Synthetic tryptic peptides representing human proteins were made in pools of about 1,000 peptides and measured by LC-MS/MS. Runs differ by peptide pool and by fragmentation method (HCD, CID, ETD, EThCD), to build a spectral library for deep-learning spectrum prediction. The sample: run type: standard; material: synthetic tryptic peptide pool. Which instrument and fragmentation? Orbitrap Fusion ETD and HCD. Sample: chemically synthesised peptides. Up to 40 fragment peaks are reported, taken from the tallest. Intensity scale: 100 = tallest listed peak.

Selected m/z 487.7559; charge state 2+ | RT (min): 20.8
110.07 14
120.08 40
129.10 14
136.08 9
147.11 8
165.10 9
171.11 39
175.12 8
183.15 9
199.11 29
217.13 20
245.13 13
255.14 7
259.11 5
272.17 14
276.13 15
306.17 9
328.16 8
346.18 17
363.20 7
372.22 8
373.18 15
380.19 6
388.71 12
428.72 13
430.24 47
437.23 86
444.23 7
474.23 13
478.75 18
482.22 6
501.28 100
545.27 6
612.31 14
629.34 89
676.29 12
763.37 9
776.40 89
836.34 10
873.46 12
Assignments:
175.12  y1 +R
272.17  y2 +P
430.24  y4 +GT
501.28  y5 +A
629.34  y6 +Q
776.40  y7 +F
388.71  y7^2
873.46  y8 +P
437.23  y8^2
199.11  b2 +TP
346.18  b3 +F
474.23  b4 +Q
545.27  b5 +A
255.14  y2-NH3
612.31  y6-NH3
306.17  y6-H2O^2
380.19  y7-NH3^2
428.72  y8-NH3^2
328.16  b3-H2O
171.11  a2
478.75  prec-H2O^2
217.13  PF-CO internal
245.13  PF internal
276.13  FQ internal
373.18  PFQ internal
444.23  PFQA internal
120.08  imm(F)
Suggested sequence: TPFQAGTPR
Confidence in the match: high, 99%
Alternative assignments: n/a
Modifications: none
Theoretical neutral mass: 973.4981 Da
Error: -0.9 ppm
Share of listed intensity explained: 86%
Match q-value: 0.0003
Peptide ends: one end was not made by the enzyme